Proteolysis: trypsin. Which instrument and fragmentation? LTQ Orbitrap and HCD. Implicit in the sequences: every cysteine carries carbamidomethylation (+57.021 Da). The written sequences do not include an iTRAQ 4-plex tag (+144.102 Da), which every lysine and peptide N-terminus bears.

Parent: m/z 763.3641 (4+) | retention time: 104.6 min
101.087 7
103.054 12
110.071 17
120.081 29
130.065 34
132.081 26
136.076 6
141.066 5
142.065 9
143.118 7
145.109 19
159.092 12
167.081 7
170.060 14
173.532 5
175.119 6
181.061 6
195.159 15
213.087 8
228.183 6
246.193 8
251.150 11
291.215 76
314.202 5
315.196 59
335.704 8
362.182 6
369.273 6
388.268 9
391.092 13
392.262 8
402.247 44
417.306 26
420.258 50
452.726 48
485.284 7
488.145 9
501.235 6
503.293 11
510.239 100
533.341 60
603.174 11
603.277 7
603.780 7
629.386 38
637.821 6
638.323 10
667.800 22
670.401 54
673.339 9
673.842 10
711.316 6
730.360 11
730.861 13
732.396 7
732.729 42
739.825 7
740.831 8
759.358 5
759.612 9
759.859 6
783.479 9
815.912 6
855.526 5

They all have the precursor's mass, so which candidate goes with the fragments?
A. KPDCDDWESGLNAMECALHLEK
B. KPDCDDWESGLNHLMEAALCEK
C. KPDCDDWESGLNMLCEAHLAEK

Candidate A. Ion types: b and y; matched: 18 for A, 13 for B and 13 for C.

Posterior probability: 0.99
Annotated peaks: 291.215 -> y1+; 420.258 -> y2+; 533.341 -> y3+; 670.401 -> y4+; 335.704 -> y4++; 783.479 -> y5+; 637.821 -> y9++; 673.339 -> y10++; 730.360 -> y11++; 417.306 -> b1+; 629.386 -> b3+; 315.196 -> b3++; 452.726 -> b5++; 510.239 -> b6++; 603.277 -> b7++; 667.800 -> b8++; 711.316 -> b9++; 739.825 -> b10++; 402.247 -> y2-H2O+; 501.235 -> b6-H2O++; 213.087 -> int(PD); 251.150 -> int(LH); 391.092 -> int(DCD); 488.145 -> int(PDCD); 603.174 -> int(PDCDD); 110.071 -> H immonium; 159.092 -> W immonium; 145.109 -> whole tag; 603.780 -> b7++ M+1; 673.842 -> y10++ M+1; 730.861 -> y11++ M+1